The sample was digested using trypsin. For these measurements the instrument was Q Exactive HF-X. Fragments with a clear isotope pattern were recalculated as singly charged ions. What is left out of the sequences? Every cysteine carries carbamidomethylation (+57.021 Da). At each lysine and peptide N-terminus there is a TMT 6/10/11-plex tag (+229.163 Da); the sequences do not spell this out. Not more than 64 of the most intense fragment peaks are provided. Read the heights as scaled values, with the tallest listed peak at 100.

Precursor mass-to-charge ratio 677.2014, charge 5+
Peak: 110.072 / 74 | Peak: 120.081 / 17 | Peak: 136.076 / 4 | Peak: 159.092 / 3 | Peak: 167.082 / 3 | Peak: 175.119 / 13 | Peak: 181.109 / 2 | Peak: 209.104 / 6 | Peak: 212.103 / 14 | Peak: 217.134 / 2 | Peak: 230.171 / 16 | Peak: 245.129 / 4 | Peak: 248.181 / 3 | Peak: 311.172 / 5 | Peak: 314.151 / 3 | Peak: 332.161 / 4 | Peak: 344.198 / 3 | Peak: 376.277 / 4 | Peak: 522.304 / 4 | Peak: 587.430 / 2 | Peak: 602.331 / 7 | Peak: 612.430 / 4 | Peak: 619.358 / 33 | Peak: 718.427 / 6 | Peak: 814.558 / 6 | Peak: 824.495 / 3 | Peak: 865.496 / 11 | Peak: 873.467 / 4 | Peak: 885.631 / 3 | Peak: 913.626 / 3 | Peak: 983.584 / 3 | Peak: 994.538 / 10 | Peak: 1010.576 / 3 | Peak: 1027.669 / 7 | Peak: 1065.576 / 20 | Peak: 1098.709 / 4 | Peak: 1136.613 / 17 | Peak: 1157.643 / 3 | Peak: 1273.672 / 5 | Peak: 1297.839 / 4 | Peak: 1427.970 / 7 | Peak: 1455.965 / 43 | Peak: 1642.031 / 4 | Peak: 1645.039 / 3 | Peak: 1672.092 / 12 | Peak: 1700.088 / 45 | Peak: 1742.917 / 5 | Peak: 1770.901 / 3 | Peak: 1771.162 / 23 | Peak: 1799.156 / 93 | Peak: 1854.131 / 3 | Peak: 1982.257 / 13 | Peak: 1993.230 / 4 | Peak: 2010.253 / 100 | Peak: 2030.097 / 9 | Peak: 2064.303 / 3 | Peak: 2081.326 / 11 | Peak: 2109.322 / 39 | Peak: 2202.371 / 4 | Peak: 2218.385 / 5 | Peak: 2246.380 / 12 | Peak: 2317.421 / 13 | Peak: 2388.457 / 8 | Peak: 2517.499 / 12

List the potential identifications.
#1 KLNVNAKPFVPNVHAAEFVPSFLR	99%

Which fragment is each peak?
{"2010.253": "b12", "1799.156": "b10", "110.072": "imm. H", "1700.088": "b9", "1455.965": "b7", "2109.322": "b13", "619.358": "y5", "1771.162": "a10", "1065.576": "y9", "120.081": "imm. F", "1136.613": "y10", "230.171": "cleaved tag", "212.103": "internal-PN", "1982.257": "a12", "175.119": "y1", "2317.421": "b15", "2517.499": "b17", "1672.092": "a9", "2246.380": "b14", "865.496": "y7", "2081.326": "a13", "994.538": "y8", "2388.457": "b16", "1427.970": "a7", "1027.669": "b5", "602.331": "y5-NH3", "814.558": "b3", "209.104": "internal-HA", "718.427": "y6", "2218.385": "a14", "311.172": "internal-VPN", "1273.672": "y11", "1993.230": "b12-NH3", "1098.709": "b6", "245.129": "internal-PF", "522.304": "y4", "332.161": "internal-PSF", "913.626": "b4", "885.631": "a4", "314.151": "internal-PSF-H2O", "344.198": "internal-PFV", "587.430": "b1", "217.134": "internal-PF-CO", "181.109": "internal-HA-CO"}

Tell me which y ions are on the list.
y1, y4, y5, y6, y7, y8, y9, y10 and y11.

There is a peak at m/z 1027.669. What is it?
At m/z 1027.669 the ion is b5, which denotes the first 5 residues (KLNVN), charge 1+.

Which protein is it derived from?
Eukaryotic peptide chain release factor GTP-binding subunit ERF3B (GSPT2, Q8IYD1), residues 51 to 74.

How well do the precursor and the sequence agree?
The m/z should be 677.2012 in theory, so the error is +0.4 ppm.